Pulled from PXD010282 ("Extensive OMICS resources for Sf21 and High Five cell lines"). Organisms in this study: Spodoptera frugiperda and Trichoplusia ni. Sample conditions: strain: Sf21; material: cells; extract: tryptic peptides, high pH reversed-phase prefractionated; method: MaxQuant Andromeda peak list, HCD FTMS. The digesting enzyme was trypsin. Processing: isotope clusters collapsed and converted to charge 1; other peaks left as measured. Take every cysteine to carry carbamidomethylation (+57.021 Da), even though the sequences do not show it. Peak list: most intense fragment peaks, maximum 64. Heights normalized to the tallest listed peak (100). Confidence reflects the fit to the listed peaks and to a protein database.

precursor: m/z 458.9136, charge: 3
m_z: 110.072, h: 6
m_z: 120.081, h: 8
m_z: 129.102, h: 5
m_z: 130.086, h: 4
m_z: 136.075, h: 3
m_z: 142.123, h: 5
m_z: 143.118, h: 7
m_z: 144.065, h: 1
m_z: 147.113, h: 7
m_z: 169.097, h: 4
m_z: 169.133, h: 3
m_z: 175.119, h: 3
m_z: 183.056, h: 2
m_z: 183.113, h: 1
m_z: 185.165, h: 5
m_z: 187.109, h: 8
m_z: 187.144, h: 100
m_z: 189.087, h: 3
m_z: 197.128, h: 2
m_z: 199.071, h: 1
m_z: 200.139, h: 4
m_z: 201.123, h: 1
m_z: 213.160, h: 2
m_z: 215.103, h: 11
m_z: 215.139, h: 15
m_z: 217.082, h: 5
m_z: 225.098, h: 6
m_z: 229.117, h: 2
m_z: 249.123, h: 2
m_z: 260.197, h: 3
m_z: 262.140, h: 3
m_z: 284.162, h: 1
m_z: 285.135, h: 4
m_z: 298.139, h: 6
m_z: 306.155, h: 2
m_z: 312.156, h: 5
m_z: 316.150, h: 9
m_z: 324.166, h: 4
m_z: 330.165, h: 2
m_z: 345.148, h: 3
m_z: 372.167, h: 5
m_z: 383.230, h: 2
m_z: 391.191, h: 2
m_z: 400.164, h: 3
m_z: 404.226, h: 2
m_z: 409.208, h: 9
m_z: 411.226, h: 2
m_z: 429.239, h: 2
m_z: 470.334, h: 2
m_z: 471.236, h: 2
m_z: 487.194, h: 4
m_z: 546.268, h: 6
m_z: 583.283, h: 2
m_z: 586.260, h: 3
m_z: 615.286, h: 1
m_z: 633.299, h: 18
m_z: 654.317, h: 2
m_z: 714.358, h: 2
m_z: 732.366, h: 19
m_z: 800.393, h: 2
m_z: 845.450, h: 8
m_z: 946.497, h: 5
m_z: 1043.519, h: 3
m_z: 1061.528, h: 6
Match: TIVDTLVSHFDK
How sure: 0.99
Intensity explained: 85%; Measured neutral mass: 1373.719 Da
Identified fragments:
| m/z | ion |
|---|---|
| 110.072 | H immonium |
| 120.081 | F immonium |
| 129.102 | y(1)-18 |
| 130.086 | y(1)-17 |
| 147.113 | y(1) |
| 169.097 | int(VS-18) |
| 185.165 | int(IV-28) |
| 187.109 | int(VS) |
| 187.144 | a(2) |
| 189.087 | int(DT-28) |
| 197.128 | b(2)-18 |
| 199.071 | int(DT-18) |
| 213.160 | int(IV) |
| 215.103 | int(VD) |
| 215.139 | b(2) |
| 217.082 | int(DT) |
| 225.098 | int(SH) |
| 262.140 | y(2) |
| 285.135 | int(HF) |
| 298.139 | int(VDT-18) |
| 306.155 | int(VSH-18) |
| 312.156 | int(DTL-18) |
| 316.150 | int(VDT) |
| 324.166 | int(VSH) |
| 330.165 | int(DTL) |
| 372.167 | int(SHF) |
| 400.164 | int(HFD) |
| 409.208 | y(3) |
| 411.226 | b(4)-18 |
| 429.239 | b(4) |
| 471.236 | int(VSHF) |
| 487.194 | int(SHFD) |
| 546.268 | y(4) |
| 615.286 | y(5)-18 |
| 633.299 | y(5) |
| 714.358 | y(6)-18 |
| 732.366 | y(6) |
| 845.450 | y(7) |
| 946.497 | y(8) |
| 1043.519 | y(9)-18 |
| 1061.528 | y(9) |